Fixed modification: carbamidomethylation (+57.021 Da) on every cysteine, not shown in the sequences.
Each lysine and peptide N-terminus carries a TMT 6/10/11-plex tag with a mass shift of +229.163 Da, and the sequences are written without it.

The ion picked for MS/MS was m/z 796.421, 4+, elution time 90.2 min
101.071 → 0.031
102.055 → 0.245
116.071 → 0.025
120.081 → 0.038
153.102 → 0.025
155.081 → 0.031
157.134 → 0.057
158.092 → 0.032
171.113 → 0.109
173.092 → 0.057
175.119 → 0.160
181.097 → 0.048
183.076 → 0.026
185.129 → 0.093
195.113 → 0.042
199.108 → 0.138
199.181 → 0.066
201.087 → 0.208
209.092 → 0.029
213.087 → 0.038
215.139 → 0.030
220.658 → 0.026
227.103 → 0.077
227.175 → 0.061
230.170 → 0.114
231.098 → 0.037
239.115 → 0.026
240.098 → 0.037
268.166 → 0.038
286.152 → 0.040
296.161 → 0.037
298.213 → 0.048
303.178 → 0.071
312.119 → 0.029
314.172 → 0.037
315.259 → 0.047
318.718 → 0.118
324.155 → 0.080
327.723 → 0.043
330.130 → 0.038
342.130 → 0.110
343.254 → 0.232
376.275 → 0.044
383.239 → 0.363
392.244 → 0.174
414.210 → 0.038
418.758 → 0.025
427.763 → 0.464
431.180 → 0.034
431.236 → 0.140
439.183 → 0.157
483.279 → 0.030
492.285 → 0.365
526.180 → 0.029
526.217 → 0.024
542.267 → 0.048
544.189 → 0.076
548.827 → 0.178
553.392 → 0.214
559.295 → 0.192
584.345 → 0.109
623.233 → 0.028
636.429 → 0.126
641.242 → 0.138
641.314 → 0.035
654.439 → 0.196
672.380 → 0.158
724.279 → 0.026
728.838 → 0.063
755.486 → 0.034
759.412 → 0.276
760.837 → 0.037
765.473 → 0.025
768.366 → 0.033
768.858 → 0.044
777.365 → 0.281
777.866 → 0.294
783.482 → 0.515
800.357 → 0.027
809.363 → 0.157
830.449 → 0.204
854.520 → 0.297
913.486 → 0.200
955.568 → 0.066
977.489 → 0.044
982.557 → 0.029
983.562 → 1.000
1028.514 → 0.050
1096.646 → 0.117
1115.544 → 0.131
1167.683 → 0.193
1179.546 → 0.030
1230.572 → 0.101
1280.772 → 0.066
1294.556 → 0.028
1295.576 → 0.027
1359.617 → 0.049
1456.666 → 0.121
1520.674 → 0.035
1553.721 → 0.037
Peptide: LPLTEAELALIATPPEDSDM(+15.99)ASLQQQR (99%)
Mods: oxidation on M20
Intensity explained: 78%
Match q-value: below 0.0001
Protein's organism: Mus musculus
Peak annotations: 101.07 is immonium Q; 102.06 is immonium E; 155.08 is int AT-H2O; 157.13 is int LA-CO; 158.09 is y1-NH3; 171.11 is int TP-CO; 173.09 is int AT; 175.12 is y1; 181.10 is int TP-H2O; 183.08 is int EA-H2O; 185.13 is int LA; 195.11 is int PP; 199.11 is int TP; 199.18 is int LI-CO; 201.09 is int EA; 209.09 is int PE-H2O; 213.09 is int TE-H2O; 215.14 is int LT; 227.10 is int PE; 227.18 is int LI; 230.17 is intact tag; 231.10 is int TE; 286.15 is y2-NH3; 296.16 is int TPP; 298.21 is int LAL; 303.18 is y2; 312.12 is int EAE-H2O; 314.17 is int AEL; 315.26 is a1; 324.16 is int PPE; 330.13 is int EAE; 342.13 is int PED; 343.25 is b1; 414.21 is y3-NH3; 431.18 is int TEAE; 431.24 is y3; 439.18 is int PPED; 526.22 is int PPEDS; 542.27 is y4-NH3; 544.19 is int PEDSD; 553.39 is b3; 559.30 is y4; 636.43 is b4-H2O; 641.24 is int PPEDSD; 641.31 is int PLTEAE; 654.44 is b4; 672.38 is y5; 728.84 is y13-CH4SO++; 755.49 is a5; 759.41 is y6; 760.84 is y13++; 765.47 is b5-H2O; 777.37 is y14-CH4SO++; 777.87 is y14-CH4SO++ isotope; 783.48 is b5; 800.36 is y14-H2O++; 809.36 is y14++; 830.45 is y7; 854.52 is b6; 913.49 is y8-CH4SO; 955.57 is a7; 977.49 is y8; 983.56 is b7; 1028.51 is y9-CH4SO; 1096.65 is b8; 1115.54 is y10-CH4SO; 1167.68 is b9; 1179.55 is y10; 1230.57 is y11-CH4SO; 1280.77 is b10; 1359.62 is y12-CH4SO; 1456.67 is y13-CH4SO; 1520.67 is y13; 1553.72 is y14-CH4SO

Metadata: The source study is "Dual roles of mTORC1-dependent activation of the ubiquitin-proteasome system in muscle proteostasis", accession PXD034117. The biological source of the sample is Mus musculus. Sample details: material: skeletal muscle. Protein digestion was performed with trypsin. Note that the instrument was Q Exactive HF.